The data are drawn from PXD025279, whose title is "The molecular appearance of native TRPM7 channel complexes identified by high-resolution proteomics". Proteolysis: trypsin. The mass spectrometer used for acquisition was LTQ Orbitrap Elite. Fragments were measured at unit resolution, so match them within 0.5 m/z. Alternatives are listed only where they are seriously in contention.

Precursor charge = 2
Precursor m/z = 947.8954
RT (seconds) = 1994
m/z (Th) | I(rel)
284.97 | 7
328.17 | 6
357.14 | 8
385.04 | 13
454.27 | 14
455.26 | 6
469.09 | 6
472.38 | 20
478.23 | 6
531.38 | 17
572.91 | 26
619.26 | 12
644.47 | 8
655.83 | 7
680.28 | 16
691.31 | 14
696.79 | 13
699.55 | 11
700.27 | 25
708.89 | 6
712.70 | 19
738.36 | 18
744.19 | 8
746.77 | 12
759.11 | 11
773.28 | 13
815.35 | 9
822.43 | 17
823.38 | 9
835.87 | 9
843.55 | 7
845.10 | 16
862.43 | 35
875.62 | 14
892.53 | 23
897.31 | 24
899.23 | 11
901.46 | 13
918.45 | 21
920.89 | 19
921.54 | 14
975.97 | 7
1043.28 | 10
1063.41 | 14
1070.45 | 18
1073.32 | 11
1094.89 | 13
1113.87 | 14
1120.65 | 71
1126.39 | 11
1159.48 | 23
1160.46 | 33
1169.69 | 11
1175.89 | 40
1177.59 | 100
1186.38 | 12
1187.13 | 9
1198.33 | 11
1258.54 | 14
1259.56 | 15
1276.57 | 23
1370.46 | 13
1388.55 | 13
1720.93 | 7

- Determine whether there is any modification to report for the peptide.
  Yes, carbamidomethylation on C2, carbamidomethylation on C14 and carbamidomethylation on C17.

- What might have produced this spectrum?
  - EC[+57.0215]ISEVGGNGGGSC[+57.0215]PVC[+57.0215]R: 99%

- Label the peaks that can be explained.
  1177.59 y12; 1120.65 y11; 1160.46 y12-NH3; 700.27 b6-H2O; 1276.57 y13; 1159.48 y12-H2O; 892.53 y8; 918.45 a9; 472.38 b4-H2O; 531.38 y4; 1259.56 y13-NH3; 1258.54 y13-H2O; 691.31 y5; 1063.41 y10; 619.26 b5; 1720.93 b17

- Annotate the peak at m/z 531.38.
  m/z 531.38 is labelled y4, which refers to the last 4 residues (PVCR), charge 1+.